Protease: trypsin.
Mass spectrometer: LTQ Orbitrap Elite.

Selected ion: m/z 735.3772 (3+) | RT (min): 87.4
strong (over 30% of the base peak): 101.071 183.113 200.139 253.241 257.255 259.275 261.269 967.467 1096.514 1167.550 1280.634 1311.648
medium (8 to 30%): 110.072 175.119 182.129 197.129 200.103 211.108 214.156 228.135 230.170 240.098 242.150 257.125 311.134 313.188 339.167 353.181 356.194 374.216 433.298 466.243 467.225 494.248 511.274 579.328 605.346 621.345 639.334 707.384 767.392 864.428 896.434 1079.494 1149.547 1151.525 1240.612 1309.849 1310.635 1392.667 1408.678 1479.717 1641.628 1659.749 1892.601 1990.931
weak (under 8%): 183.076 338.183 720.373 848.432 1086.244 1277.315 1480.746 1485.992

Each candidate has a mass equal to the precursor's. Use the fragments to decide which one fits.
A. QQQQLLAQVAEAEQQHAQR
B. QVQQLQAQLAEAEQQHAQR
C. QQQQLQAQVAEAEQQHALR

Answer: B

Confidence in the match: 99%
Annotated peaks:
1167.55	y10
1096.51	y9
1280.63	y11
967.47	y8
101.07	a1
200.14	a2
511.27	y4
896.43	y7
767.39	y6
639.33	y5
242.15	int. QL
1408.68	y12
200.10	int. QA
339.17	b3-NH3
257.13	int. QQ
707.38	b6-H2O
313.19	int. LQA
374.22	y3
467.23	b4-NH3
228.14	b2
110.07	imm. H
175.12	y1
214.16	int. QL-CO
1079.49	y9-NH3
1479.72	y13
579.33	b5-H2O
356.19	b3
494.25	y4-NH3
466.24	b4-H2O
211.11	b2-NH3
1149.55	y10-H2O
338.18	b3-H2O